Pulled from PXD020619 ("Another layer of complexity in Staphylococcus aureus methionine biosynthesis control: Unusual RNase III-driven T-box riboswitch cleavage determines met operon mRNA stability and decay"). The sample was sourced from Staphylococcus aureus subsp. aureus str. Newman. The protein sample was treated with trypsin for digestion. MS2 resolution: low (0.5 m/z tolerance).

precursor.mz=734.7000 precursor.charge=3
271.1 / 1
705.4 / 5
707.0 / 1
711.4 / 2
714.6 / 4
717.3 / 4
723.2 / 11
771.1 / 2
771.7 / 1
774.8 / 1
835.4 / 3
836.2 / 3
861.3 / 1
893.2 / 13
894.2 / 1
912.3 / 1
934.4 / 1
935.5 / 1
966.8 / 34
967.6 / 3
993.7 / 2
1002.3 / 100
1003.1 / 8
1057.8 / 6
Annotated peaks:
mz,ion
711.4,y6
714.6,y13 2+
771.1,y14 2+
835.4,y15 2+
893.2,y16 2+
966.8,y17 2+
1002.3,y18 2+
271.1,b3
Best hit: AQAFDEILEGMTNAIQHSVK (probable)
Modified residues: none
Cleavages seen: 7 of 19
Source protein: Uncharacterized protein (NWMN_1905, A0A0H3K9J7)
Measured neutral mass: 2201.078 Da
Residues whose order the peaks leave open: A1-Q2, L8-A14, I15-K20